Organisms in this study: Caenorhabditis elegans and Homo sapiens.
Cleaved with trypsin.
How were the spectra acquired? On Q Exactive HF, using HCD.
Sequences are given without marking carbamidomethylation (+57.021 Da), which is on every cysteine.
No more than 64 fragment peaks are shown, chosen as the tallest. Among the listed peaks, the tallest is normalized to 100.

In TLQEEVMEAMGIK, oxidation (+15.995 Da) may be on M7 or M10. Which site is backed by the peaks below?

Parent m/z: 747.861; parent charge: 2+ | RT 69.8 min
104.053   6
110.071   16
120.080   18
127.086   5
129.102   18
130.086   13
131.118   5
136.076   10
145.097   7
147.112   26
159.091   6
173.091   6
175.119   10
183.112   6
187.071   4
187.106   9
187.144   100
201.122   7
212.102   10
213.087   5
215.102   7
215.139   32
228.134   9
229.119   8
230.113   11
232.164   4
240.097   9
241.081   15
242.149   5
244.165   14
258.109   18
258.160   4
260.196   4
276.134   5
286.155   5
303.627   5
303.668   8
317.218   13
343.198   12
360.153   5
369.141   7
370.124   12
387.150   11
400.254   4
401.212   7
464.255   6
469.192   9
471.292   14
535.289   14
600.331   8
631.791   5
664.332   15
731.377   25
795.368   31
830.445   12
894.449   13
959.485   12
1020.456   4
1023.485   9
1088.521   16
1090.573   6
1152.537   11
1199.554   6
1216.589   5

Looking at y4 at 464.255, y5 at 535.289 and y6 at 664.332, the match is with M10, not with M7. It sits on M10: TLQEEVMEAM[+15.9949]GIK.

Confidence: confident, 99%
Fragment annotation:
104.053	immonium M
129.102	y1-H2O
130.086	y1-NH3
147.112	y1
187.144	a2
201.122	EV-CO internal
215.139	b2
229.119	EV internal
230.113	QE-CO internal
240.097	QE-H2O internal
242.149	LQ internal
258.109	QE internal
260.196	y2
317.218	y3
343.198	b3
369.141	QEE-H2O internal
387.150	QEE internal
400.254	y4-CH4SO
464.255	y4
471.292	y5-CH4SO
535.289	y5
600.331	y6-CH4SO
631.791	y11-H2O 2+
664.332	y6
731.377	y7-CH4SO
795.368	y7
830.445	y8-CH4SO
894.449	y8
959.485	y9-CH4SO
1023.485	y9
1088.521	y10-CH4SO
1152.537	y10
1216.589	y11-CH4SO